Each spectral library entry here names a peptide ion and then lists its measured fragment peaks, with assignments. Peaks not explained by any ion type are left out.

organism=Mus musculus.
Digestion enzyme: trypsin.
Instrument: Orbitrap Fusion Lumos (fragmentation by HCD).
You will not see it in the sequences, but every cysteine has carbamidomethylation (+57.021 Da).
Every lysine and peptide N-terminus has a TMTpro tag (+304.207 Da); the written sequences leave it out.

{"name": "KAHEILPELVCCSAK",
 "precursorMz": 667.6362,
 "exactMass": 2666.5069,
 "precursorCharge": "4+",
 "peaks": [[110.071, 3, "imm. H"], [199.108, 4, "int. PE-CO"], [227.103, 13, "int. PE"], [305.215, 6, "intact tag"], [321.069, 5, "int. CC"], [340.187, 17, "int. LPE"], [358.890, 11, "b4^3+"], [385.214, 3, "y4^2+"], [396.585, 13, "b5^3+"], [434.280, 13, "b6^3+"], [451.321, 40, "y1"], [465.229, 5, "y5^2+"], [466.631, 4, "b7^3+"], [473.311, 7, "b3^2+"], [509.645, 17, "b8^3+"], [522.358, 24, "y2"], [537.832, 30, "b4^2+"], [547.340, 7, "b9^3+"], [594.374, 46, "b5^2+"], [609.390, 29, "y3"], [650.916, 100, "b6^2+"], [763.965, 47, "b8^2+"], [769.421, 18, "y4"], [820.507, 24, "b9^2+"], [870.041, 7, "b10^2+"], [929.452, 14, "y5"], [1187.742, 3, "b5"], [1300.827, 5, "b6"]]}
ID confidence: confident, 99%

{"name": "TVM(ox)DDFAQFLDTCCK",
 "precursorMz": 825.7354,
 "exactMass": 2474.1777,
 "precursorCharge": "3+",
 "peaks": [[101.071, 8, "imm. Q"], [104.053, 4, "imm. M"], [120.081, 100, "imm. F"], [305.215, 11, "intact tag"], [306.179, 5, "y2^2+"], [347.171, 4, "int. FAQ"], [406.262, 13, "b1"], [451.320, 38, "y1"], [505.331, 43, "b2"], [611.351, 34, "y2"], [771.381, 4, "y3"], [872.430, 4, "y4"], [882.420, 15, "b5"], [987.461, 6, "y5"], [1029.498, 3, "b6"], [1100.533, 5, "b7"], [1101.545, 7, "b7 iso1"], [1228.583, 3, "b8"]]}
ID confidence: confident, 99%